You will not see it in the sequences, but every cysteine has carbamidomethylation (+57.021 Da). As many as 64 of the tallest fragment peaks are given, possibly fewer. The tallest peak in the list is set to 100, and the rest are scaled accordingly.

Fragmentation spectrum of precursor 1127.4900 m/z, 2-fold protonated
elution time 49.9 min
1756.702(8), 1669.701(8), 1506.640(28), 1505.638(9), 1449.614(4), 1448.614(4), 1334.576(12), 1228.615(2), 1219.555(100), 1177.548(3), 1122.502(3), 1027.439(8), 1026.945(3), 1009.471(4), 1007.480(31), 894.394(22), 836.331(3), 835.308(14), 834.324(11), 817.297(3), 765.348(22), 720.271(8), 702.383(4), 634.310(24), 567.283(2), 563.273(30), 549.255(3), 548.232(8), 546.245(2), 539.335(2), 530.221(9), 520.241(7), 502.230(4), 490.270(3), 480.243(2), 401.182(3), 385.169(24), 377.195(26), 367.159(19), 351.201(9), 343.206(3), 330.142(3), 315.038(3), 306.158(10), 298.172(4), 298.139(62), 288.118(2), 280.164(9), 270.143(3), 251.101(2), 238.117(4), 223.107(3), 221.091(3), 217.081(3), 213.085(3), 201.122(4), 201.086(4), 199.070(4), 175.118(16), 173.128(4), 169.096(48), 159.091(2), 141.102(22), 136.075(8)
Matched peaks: y1 +R 175.118, y2 +M 306.158, y3 +A 377.195, y4 +W 563.273, y5 +A 634.310, y6 +M 765.348, y7 +E 894.394, y8 +I 1007.480, y9 +D 1122.502, y10 +P 1219.555, y11 +D 1334.576, y12 +N[Deamidated] 1449.614, y13 +G 1506.640, y14 +Y 1669.701, y15 +S 1756.702, y18²⁺ +PAE 1027.439, b2 +SL 201.122, b3 +P 298.172, y4-NH3 546.245, b3-H2O 280.164, b4-H2O 351.201, b5-H2O 480.243, b6-H2O 567.283, a2 173.128, internal PA-CO 141.102, internal PA 169.096, internal ES-H2O 199.070, internal AE 201.086, internal DP 213.085, internal ES 217.081, internal YG 221.091, internal SY-CO 223.107, internal SY 251.101, internal AES 288.118, internal PAE 298.139, internal PAES 385.169, internal PAESY 548.232, immonium Y 136.075, immonium W 159.091
Peptide: SLPAESYGN[Deamidated]DPDIEMAWAMR (99%)
Monoisotopic mass: 2252.9718 Da
Precursor error: -2.8 ppm
Bond coverage: 17 of 19
Protein match: Protein PBDC1 (PBDC1, Q9BVG4)
Observed mass: 2252.965 Da
Residues whose order the peaks leave open: S1-L2, A4-E5

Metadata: The sample under study is from Homo sapiens. Dissociation method: HCD.